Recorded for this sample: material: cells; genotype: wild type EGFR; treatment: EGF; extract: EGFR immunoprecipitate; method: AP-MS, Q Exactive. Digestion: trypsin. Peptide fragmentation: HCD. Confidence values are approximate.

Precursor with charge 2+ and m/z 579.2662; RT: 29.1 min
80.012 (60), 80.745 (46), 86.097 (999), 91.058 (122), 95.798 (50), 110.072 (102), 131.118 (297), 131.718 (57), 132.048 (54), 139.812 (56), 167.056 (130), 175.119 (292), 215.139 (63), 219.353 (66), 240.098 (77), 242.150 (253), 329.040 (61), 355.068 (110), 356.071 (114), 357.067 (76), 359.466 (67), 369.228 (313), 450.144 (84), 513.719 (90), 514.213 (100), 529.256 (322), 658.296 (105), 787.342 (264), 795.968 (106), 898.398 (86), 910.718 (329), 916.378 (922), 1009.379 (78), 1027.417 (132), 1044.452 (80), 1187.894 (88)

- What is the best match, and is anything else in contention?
  IQEEEC(cam)PPR 99%

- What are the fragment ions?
  y1 175.119, y3 369.228, y4 529.256, y5 658.296, y6 787.342, y7 916.378, y8 1044.452, b2 242.150, y8-NH3 1027.417, y8-H2O++ 513.719, y8-NH3++ 514.213, Imm-L/I 86.097

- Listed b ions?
  b2.

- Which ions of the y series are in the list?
  y1, y3, y4, y5, y6, y7 and y8.

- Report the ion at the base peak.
  At m/z 86.097: Imm-L/I, corresponding to the immonium ion of leucine or isoleucine.